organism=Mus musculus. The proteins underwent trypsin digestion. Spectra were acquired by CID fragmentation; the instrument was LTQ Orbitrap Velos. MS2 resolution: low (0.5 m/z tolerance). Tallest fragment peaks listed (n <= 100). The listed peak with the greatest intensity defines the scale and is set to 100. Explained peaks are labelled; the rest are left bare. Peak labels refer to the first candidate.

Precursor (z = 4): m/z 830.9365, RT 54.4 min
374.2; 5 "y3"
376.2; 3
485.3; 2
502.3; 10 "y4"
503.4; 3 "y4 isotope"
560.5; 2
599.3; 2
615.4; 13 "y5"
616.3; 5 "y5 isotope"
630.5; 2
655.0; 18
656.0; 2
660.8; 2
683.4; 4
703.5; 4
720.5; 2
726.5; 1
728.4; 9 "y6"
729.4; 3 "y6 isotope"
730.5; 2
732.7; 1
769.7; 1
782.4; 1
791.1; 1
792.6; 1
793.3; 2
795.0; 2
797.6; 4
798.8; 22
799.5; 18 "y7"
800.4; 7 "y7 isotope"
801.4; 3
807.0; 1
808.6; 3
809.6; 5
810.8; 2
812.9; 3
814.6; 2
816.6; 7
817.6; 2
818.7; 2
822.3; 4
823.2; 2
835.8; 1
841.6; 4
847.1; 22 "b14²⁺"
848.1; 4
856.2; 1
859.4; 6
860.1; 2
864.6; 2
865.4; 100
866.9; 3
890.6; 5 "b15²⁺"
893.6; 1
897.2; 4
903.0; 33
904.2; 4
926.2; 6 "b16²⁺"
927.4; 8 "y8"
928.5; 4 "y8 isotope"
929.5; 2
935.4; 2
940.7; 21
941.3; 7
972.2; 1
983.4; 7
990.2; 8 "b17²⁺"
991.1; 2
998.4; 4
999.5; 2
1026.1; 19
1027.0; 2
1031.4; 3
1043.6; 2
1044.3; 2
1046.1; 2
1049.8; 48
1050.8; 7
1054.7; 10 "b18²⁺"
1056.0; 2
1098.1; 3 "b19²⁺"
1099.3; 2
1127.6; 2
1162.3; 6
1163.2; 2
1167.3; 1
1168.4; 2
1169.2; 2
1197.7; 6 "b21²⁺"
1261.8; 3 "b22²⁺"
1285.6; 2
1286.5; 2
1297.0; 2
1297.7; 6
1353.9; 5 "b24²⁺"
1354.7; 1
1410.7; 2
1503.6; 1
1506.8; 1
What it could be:
- [TMT6plex]-FGGGGDAGSK[TMT6plex]GPM[Oxidation]VSAQESQAQAILQQAR (almost certain, 99%)
Chemical formula: C134[13C]8H232N40[15N]2O47S
Theoretical neutral mass: 3319.6985 Da
Bond coverage: 12 of 28
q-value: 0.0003
Protein: Collagen alpha-1(V) chain (Col5a1, O88207)
Location: 526-554
Species: Mus musculus
Stretches of unproven order: F1-V14, Q20-A21, Q27-R29